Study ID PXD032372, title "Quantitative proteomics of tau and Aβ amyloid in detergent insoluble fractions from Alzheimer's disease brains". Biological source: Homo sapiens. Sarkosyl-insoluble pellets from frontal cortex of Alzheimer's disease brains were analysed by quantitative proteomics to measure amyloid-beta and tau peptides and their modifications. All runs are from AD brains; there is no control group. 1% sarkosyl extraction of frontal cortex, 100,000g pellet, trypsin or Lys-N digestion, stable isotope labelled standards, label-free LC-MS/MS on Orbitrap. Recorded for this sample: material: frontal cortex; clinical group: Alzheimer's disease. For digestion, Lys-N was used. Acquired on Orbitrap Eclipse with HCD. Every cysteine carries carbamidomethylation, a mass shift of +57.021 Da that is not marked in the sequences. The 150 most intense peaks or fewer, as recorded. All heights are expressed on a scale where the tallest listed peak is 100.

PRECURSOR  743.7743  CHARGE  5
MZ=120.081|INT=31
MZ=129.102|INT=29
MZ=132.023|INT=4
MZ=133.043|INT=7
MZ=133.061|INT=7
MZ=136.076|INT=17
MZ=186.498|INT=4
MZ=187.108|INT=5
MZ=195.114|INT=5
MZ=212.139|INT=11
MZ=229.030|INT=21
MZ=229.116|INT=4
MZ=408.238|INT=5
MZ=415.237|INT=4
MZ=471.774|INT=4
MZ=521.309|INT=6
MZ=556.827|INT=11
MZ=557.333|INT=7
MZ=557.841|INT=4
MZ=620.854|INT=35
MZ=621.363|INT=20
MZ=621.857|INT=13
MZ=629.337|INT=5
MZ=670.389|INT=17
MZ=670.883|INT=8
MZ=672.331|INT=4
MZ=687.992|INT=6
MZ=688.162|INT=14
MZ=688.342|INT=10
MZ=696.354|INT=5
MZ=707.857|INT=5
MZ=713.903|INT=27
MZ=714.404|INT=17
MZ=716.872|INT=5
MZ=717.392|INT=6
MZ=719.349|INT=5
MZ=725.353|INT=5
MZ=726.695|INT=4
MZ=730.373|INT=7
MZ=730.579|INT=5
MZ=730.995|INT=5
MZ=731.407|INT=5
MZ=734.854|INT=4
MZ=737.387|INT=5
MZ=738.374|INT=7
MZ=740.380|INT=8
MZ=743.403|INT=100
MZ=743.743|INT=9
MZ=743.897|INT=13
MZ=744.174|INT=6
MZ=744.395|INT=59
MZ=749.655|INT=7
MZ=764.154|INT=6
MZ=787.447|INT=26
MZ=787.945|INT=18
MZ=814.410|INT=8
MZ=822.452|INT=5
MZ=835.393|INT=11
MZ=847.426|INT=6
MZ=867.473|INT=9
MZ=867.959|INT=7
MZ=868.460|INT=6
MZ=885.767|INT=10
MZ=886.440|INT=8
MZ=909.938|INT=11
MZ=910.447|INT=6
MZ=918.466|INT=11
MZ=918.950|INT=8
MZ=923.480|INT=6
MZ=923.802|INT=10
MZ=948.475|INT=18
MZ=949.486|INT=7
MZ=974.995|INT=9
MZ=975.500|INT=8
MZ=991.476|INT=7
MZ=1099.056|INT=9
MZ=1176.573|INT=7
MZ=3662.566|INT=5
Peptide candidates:
1. KTNTNEFLIDVDKGENYCFSVQAVIPSRTVNR - high
Molecular formula: C161H256N46O53S; Theoretical neutral mass: 3713.8472 Da; Precursor mass error: -3.2 ppm; Matched intensity: 39%; Bonds covered: 14 of 31; Source protein: Tissue factor (F3, P13726); Residues: 201-232; Taxon: Homo sapiens; Precursor neutral mass: 3713.835 Da; Residues whose order the peaks leave open: K1-F7, I9-D10, V11-K13, G14-N16, P26-R32
Peak identities: [(120.081, "Imm-F"), (133.043, "Imm-C(cam)"), (136.076, "Imm-Y"), (187.108, "int. SV"), (212.139, "b2-18"), (229.116, "int. ID"), (415.237, "y7(2+)"), (471.774, "y8(2+)"), (521.309, "y9(2+)"), (556.827, "y10(2+)"), (557.333, "y10(2+) 13C"), (620.854, "y11(2+)"), (629.337, "b11-18(2+)"), (670.389, "y12(2+)"), (713.903, "y13(2+)"), (714.404, "y13(2+) 13C"), (740.380, "precursor-17(5+)"), (787.447, "y14(2+)"), (787.945, "y14(2+) 13C"), (835.393, "b7"), (867.473, "y15(2+)"), (909.938, "b16(2+)"), (910.447, "b16(2+) 13C"), (948.475, "b8"), (949.486, "b8 13C"), (991.476, "b17(2+)"), (1099.056, "y19(2+)"), (1176.573, "b10")]